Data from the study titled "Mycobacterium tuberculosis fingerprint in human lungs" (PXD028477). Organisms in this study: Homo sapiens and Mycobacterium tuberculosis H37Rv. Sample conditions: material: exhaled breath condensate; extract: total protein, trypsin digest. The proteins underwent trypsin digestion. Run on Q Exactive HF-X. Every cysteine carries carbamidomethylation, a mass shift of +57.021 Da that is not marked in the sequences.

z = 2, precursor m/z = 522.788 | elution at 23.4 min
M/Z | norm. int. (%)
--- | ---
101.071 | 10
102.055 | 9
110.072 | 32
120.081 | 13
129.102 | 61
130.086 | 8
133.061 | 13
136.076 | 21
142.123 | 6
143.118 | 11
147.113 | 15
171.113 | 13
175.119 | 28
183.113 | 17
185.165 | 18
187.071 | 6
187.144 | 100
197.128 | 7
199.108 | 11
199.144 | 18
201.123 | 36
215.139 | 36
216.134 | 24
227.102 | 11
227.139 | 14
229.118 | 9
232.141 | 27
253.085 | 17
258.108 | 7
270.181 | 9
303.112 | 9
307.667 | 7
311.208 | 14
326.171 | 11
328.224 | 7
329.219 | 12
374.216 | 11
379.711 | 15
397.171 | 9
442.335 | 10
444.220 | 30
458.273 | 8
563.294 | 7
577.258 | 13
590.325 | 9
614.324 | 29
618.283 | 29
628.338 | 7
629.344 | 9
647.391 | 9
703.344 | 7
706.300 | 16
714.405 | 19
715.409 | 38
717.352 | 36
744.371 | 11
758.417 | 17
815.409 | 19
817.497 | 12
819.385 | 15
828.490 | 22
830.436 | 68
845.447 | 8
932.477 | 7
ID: TILVEDQAR [near certain, 99%]
Modifications: none
Explained intensity: 29%
Bonds covered: 5 of 8
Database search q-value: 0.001
Taxon: Mycobacterium tuberculosis
Measured neutral mass: 1043.561 Da
Residues whose order the peaks leave open: T1-I2, E5-D6, Q7-A8
Labelled peaks: 187.144 a2, 830.436 y7, 717.352 y6, 215.139 b2, 618.283 y5, 175.119 y1, 374.216 y3, 101.071 Q immonium, 102.055 E immonium, 328.224 b3, 197.128 b2-H2O